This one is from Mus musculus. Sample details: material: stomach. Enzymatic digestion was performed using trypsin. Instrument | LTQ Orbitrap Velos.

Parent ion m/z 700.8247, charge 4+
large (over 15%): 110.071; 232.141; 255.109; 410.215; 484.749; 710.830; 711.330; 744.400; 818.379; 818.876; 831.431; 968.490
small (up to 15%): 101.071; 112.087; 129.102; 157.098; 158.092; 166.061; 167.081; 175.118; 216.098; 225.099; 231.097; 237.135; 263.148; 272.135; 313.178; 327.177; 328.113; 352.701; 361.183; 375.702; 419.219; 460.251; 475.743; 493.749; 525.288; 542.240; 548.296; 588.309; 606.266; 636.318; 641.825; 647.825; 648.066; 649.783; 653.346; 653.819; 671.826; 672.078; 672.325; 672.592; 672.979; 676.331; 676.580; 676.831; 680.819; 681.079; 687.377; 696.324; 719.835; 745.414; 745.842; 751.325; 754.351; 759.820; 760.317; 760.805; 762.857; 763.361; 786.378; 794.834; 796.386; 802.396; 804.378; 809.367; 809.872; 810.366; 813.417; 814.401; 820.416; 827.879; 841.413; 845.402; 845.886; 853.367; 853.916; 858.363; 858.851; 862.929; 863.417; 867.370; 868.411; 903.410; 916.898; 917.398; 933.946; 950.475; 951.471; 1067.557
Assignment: DRPRQPS(ph)PSQSSDSQVHSGVQVEGR - 80% or DRPRQPSPS(ph)QSSDSQVHSGVQVEGR - 10%
Annotated peaks (best match): y1 175.118, y2 232.141, y3 361.183, y4 460.251, y5 588.309, y6 687.377, y7 744.400, y8 831.431, y9 968.490, y9++ 484.749, y10 1067.557, y12++ 641.825, y15++ 786.378, b2 272.135, b4 525.288, b4++ 263.148, b5 653.346, b5++ 327.177, b6++ 375.702, b7 917.398, b13++ 759.820, b15++ 867.370, b16++ 916.898, y1-NH3 158.092, y8-H2O 813.417, y8-NH3 814.401, y9-H2O 950.475, y9-NH3 951.471, y9-H2O++ 475.743, b2-NH3 255.109, b5-NH3 636.318, b7-H3PO4++ 410.215, b9-H2O++ 542.240, b10-H2O++ 606.266, b11-H2O++ 649.783, b13-H3PO4++ 710.830, b14-H3PO4++ 754.351, b15-H3PO4++ 818.379, b15-H2O++ 858.363, b15-NH3++ 858.851, precursor-H3PO4++++ 676.331, precursor-H2O++++ 696.324, internal GV-CO 129.102, internal GV 157.098, internal SQ 216.098, internal HS 225.099, internal VH 237.135, imm Q 101.071, imm H 110.071, imm R-NH3 112.087, precursor-H3PO4++++ isotope 676.580, precursor-H3PO4++++ 2nd isotope 676.831, b13-H3PO4++ isotope 711.330, b13++ isotope 760.317, b15-H3PO4++ isotope 818.876